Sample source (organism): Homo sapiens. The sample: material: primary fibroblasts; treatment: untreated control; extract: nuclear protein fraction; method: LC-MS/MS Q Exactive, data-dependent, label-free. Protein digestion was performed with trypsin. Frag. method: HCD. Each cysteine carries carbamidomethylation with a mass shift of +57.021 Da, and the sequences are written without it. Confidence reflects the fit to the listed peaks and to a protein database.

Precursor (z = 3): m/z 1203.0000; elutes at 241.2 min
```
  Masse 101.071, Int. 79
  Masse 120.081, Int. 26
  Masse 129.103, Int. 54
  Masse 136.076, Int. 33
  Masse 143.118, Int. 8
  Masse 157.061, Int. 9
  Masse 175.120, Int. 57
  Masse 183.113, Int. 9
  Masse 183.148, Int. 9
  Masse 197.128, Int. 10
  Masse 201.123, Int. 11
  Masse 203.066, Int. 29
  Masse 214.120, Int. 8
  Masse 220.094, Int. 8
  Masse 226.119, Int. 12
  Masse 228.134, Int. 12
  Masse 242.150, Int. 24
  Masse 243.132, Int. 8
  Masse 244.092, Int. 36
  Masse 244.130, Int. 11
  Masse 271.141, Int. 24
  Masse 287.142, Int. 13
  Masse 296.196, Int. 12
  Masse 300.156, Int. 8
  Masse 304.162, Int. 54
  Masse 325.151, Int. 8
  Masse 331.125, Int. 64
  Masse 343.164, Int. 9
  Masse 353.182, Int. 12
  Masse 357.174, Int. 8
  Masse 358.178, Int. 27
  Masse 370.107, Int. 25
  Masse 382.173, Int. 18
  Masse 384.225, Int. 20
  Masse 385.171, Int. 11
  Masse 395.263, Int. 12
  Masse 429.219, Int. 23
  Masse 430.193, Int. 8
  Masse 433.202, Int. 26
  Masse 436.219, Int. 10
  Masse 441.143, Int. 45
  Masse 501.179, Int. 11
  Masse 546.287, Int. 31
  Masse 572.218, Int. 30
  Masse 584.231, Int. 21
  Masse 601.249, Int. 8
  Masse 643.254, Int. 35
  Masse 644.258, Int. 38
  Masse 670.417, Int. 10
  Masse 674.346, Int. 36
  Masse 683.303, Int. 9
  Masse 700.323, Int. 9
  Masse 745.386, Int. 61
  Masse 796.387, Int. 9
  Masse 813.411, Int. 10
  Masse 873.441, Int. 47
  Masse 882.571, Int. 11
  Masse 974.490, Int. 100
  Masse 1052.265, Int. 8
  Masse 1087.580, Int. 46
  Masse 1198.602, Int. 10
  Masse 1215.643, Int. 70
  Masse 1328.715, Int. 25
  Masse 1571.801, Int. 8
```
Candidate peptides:
1) SDQVNGVLVLSLLDKIIGAVDQIQLTQAQLEER with an M+1 precursor (90%)
Calculated monoisotopic mass: 3604.9676 Da
Explained intensity: 65%
Cleavages seen: 17 of 32
From protein: Caveolae-associated protein 1 (CAVIN1, Q6NZI2)
Taxon: Homo sapiens
Precursor neutral mass: 3605.978 Da (M+1 peak)
Fragment annotation:
101.07,imm. Q
175.12,y1
183.11,int. LS-H2O
201.12,int. LS
203.07,b2
214.12,int. VN
228.13,int. QV
242.15,int. QI
243.13,int. LE
244.09,int. DQ
244.13,int. DK
271.14,int. VNG
304.16,y2
331.13,b3
343.16,int. DQV
357.17,int. DQI
384.23,int. NGVL
430.19,b4
433.20,y3
546.29,y4
584.23,b6-NH3
674.35,y5
683.30,b7-NH3
700.32,b7
745.39,y6
796.39,b8-NH3
813.41,b8
873.44,y7
974.49,y8
1087.58,y9
1198.60,y10-NH3
1215.64,y10
1328.72,y11
1571.80,y13